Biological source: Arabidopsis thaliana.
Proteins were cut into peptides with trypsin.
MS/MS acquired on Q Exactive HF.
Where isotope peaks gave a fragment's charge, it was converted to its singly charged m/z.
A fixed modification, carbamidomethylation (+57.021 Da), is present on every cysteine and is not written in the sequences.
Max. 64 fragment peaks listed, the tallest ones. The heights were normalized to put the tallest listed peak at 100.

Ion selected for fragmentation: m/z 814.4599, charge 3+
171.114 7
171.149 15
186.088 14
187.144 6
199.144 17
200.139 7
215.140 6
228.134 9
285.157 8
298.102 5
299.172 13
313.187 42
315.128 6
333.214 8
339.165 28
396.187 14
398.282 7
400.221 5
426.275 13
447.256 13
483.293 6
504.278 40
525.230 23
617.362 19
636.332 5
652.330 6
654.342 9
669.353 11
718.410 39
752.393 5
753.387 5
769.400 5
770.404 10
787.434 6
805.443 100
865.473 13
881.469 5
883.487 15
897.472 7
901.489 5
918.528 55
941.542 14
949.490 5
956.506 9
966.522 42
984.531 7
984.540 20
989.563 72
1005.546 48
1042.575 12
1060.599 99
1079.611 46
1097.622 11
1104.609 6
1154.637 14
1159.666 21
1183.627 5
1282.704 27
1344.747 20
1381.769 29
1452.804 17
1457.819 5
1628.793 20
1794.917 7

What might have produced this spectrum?
#1 VVNLGGETLTIGQVAAISTIGNSVK (99%)

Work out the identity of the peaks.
{"333.214": "y3", "447.256": "y4", "504.278": "y5", "617.362": "y6", "718.410": "y7", "805.443": "y8", "918.528": "y9", "989.563": "y10", "1060.599": "y11", "1159.666": "y12", "1344.747": "y14", "1457.819": "y15", "199.144": "b2", "313.187": "b3", "426.275": "b4", "483.293": "b5", "669.353": "b7", "770.404": "b8", "883.487": "b9", "984.540": "b10", "1097.622": "b11", "1154.637": "b12", "1282.704": "b13", "1381.769": "b14", "1452.804": "b15", "787.434": "y8-18", "652.330": "b7-17", "752.393": "b8-18", "865.473": "b9-18", "966.522": "b10-18", "1079.611": "b11-18", "171.149": "a2", "171.114": "int. LG", "186.088": "int. GQ", "187.144": "int. TL-28", "200.139": "int. NL-28", "215.140": "int. TL", "228.134": "int. NL", "285.157": "int. NLG", "299.172": "int. IGQ", "400.221": "int. TIGQ"}

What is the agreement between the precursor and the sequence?
The calculated m/z comes out at 814.4585, for an error of +1.7 ppm.

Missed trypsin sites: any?
The peptide contains none.